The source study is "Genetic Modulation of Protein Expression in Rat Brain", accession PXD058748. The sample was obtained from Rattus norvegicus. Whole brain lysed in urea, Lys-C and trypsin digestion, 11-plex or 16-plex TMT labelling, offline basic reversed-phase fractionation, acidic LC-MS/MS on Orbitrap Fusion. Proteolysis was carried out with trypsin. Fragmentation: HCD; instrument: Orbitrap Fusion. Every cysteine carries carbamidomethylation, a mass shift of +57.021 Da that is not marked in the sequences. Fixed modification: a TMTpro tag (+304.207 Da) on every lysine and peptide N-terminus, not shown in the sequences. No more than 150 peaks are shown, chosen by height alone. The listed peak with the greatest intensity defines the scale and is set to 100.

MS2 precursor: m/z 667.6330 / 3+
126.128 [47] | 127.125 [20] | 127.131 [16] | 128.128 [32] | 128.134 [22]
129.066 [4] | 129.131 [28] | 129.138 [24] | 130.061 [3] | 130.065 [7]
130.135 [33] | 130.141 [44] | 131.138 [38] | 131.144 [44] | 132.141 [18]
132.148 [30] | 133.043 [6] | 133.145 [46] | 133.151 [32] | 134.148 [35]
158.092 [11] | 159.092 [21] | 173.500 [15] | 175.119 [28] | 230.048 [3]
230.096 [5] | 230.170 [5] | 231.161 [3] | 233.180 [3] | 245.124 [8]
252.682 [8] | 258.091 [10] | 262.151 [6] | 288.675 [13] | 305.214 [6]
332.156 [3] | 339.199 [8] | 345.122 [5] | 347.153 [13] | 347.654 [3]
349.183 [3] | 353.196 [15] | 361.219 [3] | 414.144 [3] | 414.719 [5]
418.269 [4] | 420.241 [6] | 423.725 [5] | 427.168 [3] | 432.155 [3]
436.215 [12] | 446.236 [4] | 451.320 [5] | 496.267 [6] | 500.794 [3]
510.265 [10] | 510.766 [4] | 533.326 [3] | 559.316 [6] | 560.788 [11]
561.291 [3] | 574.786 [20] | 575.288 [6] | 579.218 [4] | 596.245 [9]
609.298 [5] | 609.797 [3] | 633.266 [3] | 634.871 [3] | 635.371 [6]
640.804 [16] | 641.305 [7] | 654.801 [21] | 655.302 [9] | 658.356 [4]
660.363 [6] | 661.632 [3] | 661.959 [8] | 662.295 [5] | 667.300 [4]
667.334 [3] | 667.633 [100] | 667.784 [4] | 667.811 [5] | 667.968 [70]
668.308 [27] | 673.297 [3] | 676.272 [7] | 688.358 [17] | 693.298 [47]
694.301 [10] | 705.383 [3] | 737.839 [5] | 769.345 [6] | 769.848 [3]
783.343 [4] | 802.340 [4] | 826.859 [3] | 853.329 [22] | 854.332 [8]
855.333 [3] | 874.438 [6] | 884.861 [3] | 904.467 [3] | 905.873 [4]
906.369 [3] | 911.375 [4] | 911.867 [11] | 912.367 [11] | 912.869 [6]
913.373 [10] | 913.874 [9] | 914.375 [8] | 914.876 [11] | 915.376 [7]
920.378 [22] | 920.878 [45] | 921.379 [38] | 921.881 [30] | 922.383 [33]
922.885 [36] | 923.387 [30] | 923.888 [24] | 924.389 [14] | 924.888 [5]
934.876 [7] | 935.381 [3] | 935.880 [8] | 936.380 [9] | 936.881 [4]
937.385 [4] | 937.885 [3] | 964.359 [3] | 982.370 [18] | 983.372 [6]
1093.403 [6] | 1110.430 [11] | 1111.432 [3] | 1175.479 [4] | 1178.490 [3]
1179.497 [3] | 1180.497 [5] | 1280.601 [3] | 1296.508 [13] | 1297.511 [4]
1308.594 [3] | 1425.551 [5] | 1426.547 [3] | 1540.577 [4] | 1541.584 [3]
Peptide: RDEWQECPCSSSR, probability 99%
Elemental formula: C74[13C]7H126N24[15N]2O29S2 | Calculated mass: 1999.8801 Da | Precursor error: -1.5 ppm | Intensity explained: 66% | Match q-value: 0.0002 | Observed mass: 1999.877 Da | Residues the ladder does not order: none
Interpreted peaks:
| m/z | ion |
|---|---|
| 175.12 | y1 |
| 262.15 | y2 |
| 349.18 | y3 |
| 436.22 | y4 |
| 596.25 | y5 |
| 693.30 | y6 |
| 347.15 | y6²⁺ |
| 853.33 | y7 |
| 427.17 | y7²⁺ |
| 982.37 | y8 |
| 1110.43 | y9 |
| 1296.51 | y10 |
| 1425.55 | y11 |
| 1540.58 | y12 |
| 231.16 | b1²⁺ |
| 288.68 | b2²⁺ |
| 705.38 | b3 |
| 353.20 | b3²⁺ |
| 446.24 | b4²⁺ |
| 510.27 | b5²⁺ |
| 574.79 | b6²⁺ |
| 1308.59 | b7 |
| 654.80 | b7²⁺ |
| 783.34 | b9²⁺ |
| 826.86 | b10²⁺ |
| 158.09 | y1-NH3 |
| 245.12 | y2-NH3 |
| 332.16 | y3-NH3 |
| 579.22 | y5-NH3 |
| 676.27 | y6-NH3 |
| 964.36 | y8-H2O |
| 1093.40 | y9-NH3 |
| 559.32 | b2-NH3 |
| 688.36 | b3-NH3 |
| 874.44 | b4-NH3 |
| 1280.60 | a7 |
| 661.63 | precursor-H2O³⁺ |
| 661.96 | precursor-NH3³⁺ |
| 667.63 | precursor³⁺ |
| 230.10 | int CP-CO |
| 258.09 | int CP |
| 345.12 | int PCS |
| 432.16 | int PCSS |
| 133.04 | imm. C(cam) |
| 159.09 | imm. W |
| 305.21 | whole tag |
| 126.13 | reporter |
| 127.13 | reporter |
| 127.13 | reporter |
| 128.13 | reporter |
| 128.13 | reporter |
| 129.13 | reporter |
| 129.14 | reporter |
| 130.14 | reporter |
| 130.14 | reporter |
| 131.14 | reporter |
| 131.14 | reporter |
| 132.14 | reporter |
| 132.15 | reporter |
| 133.15 | reporter |
| 133.15 | reporter |
| 134.15 | reporter |
| 347.65 | y6²⁺ iso1 |
| 510.77 | b5²⁺ iso1 |
| 575.29 | b6²⁺ iso1 |
| 655.30 | b7²⁺ iso1 |
| 662.30 | precursor-NH3³⁺ iso1 |
| 667.97 | precursor³⁺ iso1 |
| 668.31 | precursor³⁺ iso2 |
| 694.30 | y6 iso1 |
| 854.33 | y7 iso1 |
| 855.33 | y7 iso2 |
| 983.37 | y8 iso1 |
| 1111.43 | y9 iso1 |
| 1297.51 | y10 iso1 |
| 1426.55 | y11 iso1 |
| 1541.58 | y12 iso1 |